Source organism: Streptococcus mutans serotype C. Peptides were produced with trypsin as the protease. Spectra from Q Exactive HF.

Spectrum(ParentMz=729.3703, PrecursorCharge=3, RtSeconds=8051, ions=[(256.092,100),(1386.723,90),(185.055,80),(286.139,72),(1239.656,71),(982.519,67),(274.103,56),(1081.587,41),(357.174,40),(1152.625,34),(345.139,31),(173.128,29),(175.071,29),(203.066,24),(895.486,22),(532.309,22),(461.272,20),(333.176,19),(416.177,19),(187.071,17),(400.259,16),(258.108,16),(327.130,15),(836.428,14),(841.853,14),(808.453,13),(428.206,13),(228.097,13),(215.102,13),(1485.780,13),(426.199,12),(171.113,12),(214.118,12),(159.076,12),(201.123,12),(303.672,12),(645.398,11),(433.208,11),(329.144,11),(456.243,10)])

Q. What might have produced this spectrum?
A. DSAAAVDAVFSAVSSYLAKGEK
Assignment confidence: 99%

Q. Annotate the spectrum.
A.
159.076,internal SA
171.113,internal AV
175.071,a2
185.055,b2-H2O
187.071,internal DA
203.066,b2
214.118,internal AAA
215.102,internal VD
256.092,b3-H2O
274.103,b3
286.139,internal AVD
327.130,b4-H2O
333.176,y3
345.139,b4
357.174,internal AAVD
416.177,b5
433.208,internal DAVF
461.272,y4
532.309,y5
645.398,y6
808.453,y7
836.428,y16++
895.486,y8
982.519,y9
1081.587,y10
1152.625,y11
1239.656,y12
1386.723,y13
1485.780,y14

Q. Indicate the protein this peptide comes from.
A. DNA-binding protein HU (hup, Q9XB21), residues 21 to 42.

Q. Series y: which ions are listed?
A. y3, y4, y5, y6, y7, y8, y9, y10, y11, y12, y13, y14 and y16.

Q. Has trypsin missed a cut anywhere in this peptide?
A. 1 missed, following K19.